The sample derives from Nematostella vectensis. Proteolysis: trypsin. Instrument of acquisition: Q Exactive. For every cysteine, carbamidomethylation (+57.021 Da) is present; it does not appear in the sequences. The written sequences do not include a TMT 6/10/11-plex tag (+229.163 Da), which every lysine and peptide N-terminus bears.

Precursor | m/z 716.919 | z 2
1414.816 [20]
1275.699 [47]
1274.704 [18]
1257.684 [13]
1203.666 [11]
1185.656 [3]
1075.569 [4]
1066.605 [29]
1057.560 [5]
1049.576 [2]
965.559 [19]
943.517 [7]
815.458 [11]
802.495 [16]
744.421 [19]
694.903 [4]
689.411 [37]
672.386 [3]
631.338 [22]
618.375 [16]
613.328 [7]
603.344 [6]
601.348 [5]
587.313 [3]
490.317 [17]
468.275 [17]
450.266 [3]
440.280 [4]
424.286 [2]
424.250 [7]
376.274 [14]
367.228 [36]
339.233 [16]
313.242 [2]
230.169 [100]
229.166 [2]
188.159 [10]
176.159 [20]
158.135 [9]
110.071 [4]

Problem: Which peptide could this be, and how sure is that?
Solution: HTYIAQNK [99%]

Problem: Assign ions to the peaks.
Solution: 110.071 -> imm(H); 230.169 -> intact tag; 339.233 -> a1; 367.228 -> b1; 376.274 -> y1; 440.280 -> a2; 450.266 -> b2-H2O; 468.275 -> b2; 490.317 -> y2; 601.348 -> y3-NH3; 603.344 -> a3; 613.328 -> b3-H2O; 618.375 -> y3; 631.338 -> b3; 672.386 -> y4-NH3; 689.411 -> y4; 744.421 -> b4; 802.495 -> y5; 815.458 -> b5; 943.517 -> b6; 965.559 -> y6; 1049.576 -> y7-NH3; 1057.560 -> b7; 1066.605 -> y7

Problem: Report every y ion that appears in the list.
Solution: y1, y2, y3, y4, y5, y6 and y7.